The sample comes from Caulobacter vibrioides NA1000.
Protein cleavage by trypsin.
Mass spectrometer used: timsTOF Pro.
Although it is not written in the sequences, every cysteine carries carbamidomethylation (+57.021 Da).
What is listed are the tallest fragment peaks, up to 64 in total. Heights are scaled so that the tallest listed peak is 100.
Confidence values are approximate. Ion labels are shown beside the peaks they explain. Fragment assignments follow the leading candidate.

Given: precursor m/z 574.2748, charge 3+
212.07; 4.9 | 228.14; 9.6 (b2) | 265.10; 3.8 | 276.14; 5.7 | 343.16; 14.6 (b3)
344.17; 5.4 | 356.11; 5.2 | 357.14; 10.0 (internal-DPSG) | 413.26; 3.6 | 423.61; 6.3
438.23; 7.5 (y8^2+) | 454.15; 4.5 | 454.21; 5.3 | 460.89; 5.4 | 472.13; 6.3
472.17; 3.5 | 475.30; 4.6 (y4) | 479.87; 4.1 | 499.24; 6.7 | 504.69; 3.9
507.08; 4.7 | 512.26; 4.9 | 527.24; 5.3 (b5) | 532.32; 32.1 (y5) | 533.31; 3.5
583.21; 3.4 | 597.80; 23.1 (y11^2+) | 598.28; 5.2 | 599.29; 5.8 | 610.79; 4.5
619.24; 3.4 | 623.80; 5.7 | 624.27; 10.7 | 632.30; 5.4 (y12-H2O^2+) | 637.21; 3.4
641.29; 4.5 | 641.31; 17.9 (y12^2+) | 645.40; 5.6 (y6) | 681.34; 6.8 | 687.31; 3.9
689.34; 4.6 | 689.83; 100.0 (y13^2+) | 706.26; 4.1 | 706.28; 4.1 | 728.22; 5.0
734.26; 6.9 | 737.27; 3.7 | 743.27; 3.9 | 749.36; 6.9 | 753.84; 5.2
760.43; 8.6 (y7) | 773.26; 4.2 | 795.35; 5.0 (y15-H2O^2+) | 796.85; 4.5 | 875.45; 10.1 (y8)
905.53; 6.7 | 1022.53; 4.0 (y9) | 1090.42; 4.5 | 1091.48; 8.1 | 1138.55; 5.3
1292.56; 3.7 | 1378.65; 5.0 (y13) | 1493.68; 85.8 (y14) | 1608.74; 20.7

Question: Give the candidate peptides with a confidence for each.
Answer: LNDPSGDFDN(+0.98)LGATKR (firm, 99%)

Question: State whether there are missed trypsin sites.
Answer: The sequence shows 1: after K15.

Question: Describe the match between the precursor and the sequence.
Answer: The mass error is -2.2 ppm, as the calculated m/z is 574.2761.